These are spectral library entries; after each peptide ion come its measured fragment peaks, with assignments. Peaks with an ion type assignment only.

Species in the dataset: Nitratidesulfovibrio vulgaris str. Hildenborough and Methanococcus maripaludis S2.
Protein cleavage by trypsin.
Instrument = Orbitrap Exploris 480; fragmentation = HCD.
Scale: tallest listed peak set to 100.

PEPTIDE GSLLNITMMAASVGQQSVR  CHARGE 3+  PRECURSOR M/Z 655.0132
104.053	28	immonium M
175.120	9	y1
187.144	8	IT-CO internal
200.140	6	LN-CO internal
201.125	5	SL internal
215.141	5	IT internal
228.137	5	LN internal
233.096	4	TM internal
240.135	19	b3-H2O
258.145	8	b3
361.221	11	y3
489.279	17	y4
598.353	6	b6
617.344	15	y5
657.328	5	y6-NH3
674.361	100	y6
773.428	25	y7
812.432	6	b8-H2O
830.438	5	b8
860.465	46	y8
931.495	20	y9
944.481	4	y18-H2O++
961.496	5	b9
1002.543	16	y10
1133.577	7	y11
1365.663	5	y13
Match probability: 99%